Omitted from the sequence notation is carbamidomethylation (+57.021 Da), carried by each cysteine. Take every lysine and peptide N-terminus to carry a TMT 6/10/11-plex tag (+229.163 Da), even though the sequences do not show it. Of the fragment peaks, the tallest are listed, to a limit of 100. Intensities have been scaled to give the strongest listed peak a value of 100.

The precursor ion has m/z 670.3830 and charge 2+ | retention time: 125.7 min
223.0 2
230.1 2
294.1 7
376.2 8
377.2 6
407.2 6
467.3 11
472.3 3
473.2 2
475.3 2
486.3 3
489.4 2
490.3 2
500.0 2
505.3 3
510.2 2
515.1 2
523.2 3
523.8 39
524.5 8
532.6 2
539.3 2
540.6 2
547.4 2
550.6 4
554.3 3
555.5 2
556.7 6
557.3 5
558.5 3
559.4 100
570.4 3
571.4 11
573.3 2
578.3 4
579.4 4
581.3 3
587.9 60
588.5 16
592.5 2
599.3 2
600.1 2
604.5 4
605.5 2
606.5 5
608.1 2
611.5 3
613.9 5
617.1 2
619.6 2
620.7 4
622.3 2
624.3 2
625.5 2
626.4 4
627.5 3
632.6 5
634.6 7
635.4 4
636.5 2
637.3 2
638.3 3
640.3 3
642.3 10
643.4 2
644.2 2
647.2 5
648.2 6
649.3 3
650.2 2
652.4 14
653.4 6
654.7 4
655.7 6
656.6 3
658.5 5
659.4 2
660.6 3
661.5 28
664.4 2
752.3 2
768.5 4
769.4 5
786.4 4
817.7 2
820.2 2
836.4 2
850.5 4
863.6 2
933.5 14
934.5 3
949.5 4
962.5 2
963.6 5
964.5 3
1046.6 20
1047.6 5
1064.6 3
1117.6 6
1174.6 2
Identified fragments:
m/z 223.0: y2 +GF
m/z 294.1: y3 +A
m/z 407.2: y4 +L
m/z 554.3: y5 +F
m/z 472.3: b2 +EI
m/z 571.4: b3 +V
m/z 786.4: b5 +TN
m/z 933.5: b6 +F
m/z 1046.6: b7 +L
m/z 1117.6: b8 +A
m/z 1174.6: b9 +G
m/z 752.3: y7-NH3
m/z 850.5: y8-H2O
m/z 963.6: y9-H2O
m/z 768.5: b5-H2O
m/z 661.5: prec-H2O^2+
m/z 934.5: b6 isotope
m/z 1047.6: b7 isotope
Peptide call: EIVTNFLAGF
Certainty: confident
Close rivals: nothing close
Formula: C61[13C]4H99N12[15N]O17 | Calculated monoisotopic mass: 1338.7386 Da | Mass error: +9.5 ppm | Cleavages seen: 7 of 9 | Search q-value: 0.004 | Protein: ATP synthase F(1) complex subunit alpha, mitochondrial (ATP5F1A, P25705) | Peptide ends: one end was not made by the enzyme | Stretches of unproven order: E1-I2, T4-N5

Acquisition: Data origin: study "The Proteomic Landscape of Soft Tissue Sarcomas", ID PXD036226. The sample material stems from Homo sapiens. FFPE deparaffinisation, heat lysis, FASP trypsin digestion, TMT 11-plex labelling with pooled reference (131C), high-pH reversed-phase fractionation into 10 fractions, nanoLC on C18 50 cm, Orbitrap Fusion Lumos SPS-MS3. Proteins were subjected to digestion with trypsin. Spectra from Orbitrap Fusion Lumos, fragmentation method CID. Low-resolution MS/MS; allow 0.5 m/z on fragment masses.